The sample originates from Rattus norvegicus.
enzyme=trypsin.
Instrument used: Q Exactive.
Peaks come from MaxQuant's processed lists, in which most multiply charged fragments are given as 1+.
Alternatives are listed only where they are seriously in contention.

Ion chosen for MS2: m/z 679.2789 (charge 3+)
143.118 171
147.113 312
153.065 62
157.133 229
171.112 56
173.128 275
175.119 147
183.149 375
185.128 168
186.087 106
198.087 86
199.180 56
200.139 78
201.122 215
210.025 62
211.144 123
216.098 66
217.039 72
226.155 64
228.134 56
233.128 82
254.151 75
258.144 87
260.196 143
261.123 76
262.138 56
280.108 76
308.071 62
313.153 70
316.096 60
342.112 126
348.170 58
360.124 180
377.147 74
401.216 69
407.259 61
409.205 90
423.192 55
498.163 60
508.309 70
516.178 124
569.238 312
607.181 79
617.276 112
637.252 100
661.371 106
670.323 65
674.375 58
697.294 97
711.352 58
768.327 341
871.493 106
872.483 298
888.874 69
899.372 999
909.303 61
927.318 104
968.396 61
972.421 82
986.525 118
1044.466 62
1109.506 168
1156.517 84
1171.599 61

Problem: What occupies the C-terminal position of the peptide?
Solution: That is lysine (K).

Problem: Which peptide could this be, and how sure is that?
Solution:
1) ETM[+15.9949]C[+57.0215]SSTNPIMAQC[+57.0215]FDK (prob. 0.99)

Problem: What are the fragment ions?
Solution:
| m/z | ion |
|---|---|
| 147.113 | y1 |
| 262.138 | y2 |
| 360.124 | b3-H2O |
| 409.205 | y3 |
| 569.238 | y4 |
| 607.181 | b5-H2O |
| 697.294 | y5 |
| 768.327 | y6 |
| 899.372 | y7 |
| 909.303 | b8-H2O |
| 927.318 | b8 |
| 1109.506 | y9 |

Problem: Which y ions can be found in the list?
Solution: y1, y2, y3, y4, y5, y6, y7 and y9.

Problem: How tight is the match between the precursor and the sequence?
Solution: The calculated m/z is 679.2791, so the error is -0.3 ppm.